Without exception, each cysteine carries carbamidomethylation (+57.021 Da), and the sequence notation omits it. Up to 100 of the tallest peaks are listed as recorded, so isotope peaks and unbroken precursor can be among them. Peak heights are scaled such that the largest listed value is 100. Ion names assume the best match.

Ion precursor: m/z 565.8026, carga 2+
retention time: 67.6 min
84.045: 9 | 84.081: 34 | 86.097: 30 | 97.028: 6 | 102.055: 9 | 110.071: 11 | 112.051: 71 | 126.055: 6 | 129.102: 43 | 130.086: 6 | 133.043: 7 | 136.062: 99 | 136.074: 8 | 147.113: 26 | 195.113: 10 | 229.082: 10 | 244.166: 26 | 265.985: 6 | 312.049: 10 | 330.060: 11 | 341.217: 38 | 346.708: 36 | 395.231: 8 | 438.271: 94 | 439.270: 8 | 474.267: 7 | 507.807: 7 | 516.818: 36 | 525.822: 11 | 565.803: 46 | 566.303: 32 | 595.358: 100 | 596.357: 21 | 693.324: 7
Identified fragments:
* 147.113 = y1 +K
* 244.166 = y2 +P
* 341.217 = y3 +P
* 438.271 = y4 +P
* 693.324 = b5
* 129.102 = y1-H2O
* 130.086 = y1-NH3
* 595.358 = b5-H3PO4
* 346.708 = b6-H3PO4²⁺
* 395.231 = b7-H3PO4²⁺
* 516.818 = precursor-H3PO4²⁺
* 565.803 = precursor²⁺
* 195.113 = int. PP
* 84.045 = immonium E-H2O
* 84.081 = immonium K-NH3
* 86.097 = immonium L/I
* 102.055 = immonium E
* 439.270 = y4 iso1
* 566.303 = precursor²⁺ iso1
* 596.357 = b5-H3PO4 iso1
Suggested sequence: LERLT[Phospho]PPPK
Confidence in the match: 99%
Lower-ranked matches: none
Formula: C48H84N13O16P
Theoretical neutral mass: 1129.5897 Da
Bonds covered: 4 of 8
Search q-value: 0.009

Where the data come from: Origin (species): Caenorhabditis elegans. Conditions of this sample: material: whole animals, neuronal proteins labelled by TurboID; genotype: pkc-1(nj3) loss of function; pan-neuronal TurboID; time: young adult; extract: streptavidin-enriched proteins, phosphopeptides. Digestion protease: trypsin. Data were collected with HCD fragmentation on Q Exactive HF.